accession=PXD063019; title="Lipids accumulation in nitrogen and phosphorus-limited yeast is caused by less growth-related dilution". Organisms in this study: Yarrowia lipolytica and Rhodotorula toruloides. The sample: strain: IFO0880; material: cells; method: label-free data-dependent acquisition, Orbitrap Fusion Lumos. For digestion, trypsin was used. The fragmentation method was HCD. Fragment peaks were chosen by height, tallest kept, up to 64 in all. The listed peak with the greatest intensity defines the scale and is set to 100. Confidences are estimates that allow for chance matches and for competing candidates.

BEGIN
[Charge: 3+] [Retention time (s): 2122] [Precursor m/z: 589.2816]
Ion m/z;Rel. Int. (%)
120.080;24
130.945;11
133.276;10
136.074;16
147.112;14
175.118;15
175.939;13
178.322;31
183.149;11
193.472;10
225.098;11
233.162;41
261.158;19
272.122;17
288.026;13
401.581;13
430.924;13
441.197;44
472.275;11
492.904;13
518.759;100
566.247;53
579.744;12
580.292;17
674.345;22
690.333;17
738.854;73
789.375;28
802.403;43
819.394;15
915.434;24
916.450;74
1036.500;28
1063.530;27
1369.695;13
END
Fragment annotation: [(175.12, "y1"), (272.12, "b3-H2O"), (441.20, "internal PLDD"), (492.90, "y13+++"), (518.76, "y9++"), (674.35, "y6"), (690.33, "b13++"), (738.85, "b14++"), (789.38, "y14++"), (802.40, "y7"), (1036.50, "y9")]
Proposed peptide: STTPLDDPHQSSIPDR - fairly high, 90%
Mass error: -2.8 ppm; Matched intensity: 45%; Bonds covered: 8 of 15; From protein: Cell wall surface anchor family protein (FGENESH: predicted gene_12.136, A0A0K3CNQ7)